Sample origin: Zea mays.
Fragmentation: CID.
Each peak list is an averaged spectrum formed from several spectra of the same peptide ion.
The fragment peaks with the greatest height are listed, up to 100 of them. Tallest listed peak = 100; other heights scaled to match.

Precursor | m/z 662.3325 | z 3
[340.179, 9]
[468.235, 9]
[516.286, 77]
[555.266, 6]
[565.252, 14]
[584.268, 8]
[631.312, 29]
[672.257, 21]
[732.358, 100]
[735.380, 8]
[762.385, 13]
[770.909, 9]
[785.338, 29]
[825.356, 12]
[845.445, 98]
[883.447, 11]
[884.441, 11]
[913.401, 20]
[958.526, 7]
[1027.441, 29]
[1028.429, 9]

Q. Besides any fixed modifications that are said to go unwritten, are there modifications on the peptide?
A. Nope.

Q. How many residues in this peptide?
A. Residue count: 17.

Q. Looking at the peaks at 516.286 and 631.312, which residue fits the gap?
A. The observed gap, 115.026, agrees with the residue mass of aspartate (D), 115.027.

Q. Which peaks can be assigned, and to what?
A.
| m/z | ion |
|---|---|
| 340.179 | internal PEI |
| 468.235 | internal PEIQ |
| 516.286 | y4 |
| 631.312 | y5 |
| 672.257 | b6 |
| 732.358 | y6 |
| 785.338 | b7 |
| 845.445 | y7 |
| 883.447 | y15-NH3++ |
| 913.401 | b8 |
| 958.526 | y8 |
| 1027.441 | b9 |
| 1028.429 | b9 isotope |

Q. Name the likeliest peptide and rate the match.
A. AMQDPEIQNILTDPIMR
Conf.: secure

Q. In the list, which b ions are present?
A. b6, b7, b8 and b9.